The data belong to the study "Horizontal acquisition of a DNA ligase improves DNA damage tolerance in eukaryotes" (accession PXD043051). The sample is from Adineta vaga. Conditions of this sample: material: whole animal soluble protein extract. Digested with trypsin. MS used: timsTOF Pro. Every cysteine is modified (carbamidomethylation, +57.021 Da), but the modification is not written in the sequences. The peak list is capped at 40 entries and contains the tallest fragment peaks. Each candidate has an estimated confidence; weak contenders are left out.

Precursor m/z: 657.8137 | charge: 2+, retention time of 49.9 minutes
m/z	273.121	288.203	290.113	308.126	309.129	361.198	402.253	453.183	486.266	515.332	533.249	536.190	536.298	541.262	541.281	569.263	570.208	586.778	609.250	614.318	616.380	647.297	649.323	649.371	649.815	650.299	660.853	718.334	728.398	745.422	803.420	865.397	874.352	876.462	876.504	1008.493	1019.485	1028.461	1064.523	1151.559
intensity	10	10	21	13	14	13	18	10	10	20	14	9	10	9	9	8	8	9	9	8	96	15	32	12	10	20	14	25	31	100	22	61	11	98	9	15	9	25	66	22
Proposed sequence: YSGMMETINIR 99%
Elemental formula: C55H91N15O18S2; Bond coverage: 9 of 10; Measured neutral mass: 1313.613 Da
Fragment assignments: y_2 at 288.203, y_3 at 402.253, y_4 at 515.332, y_5 at 616.380, y_6 at 745.422, y_7 at 876.462, y_9 at 1064.523, y_10 at 1151.559, b_3 at 308.126, b_5 at 570.208, y_6-NH3 at 728.398, b_3-H2O at 290.113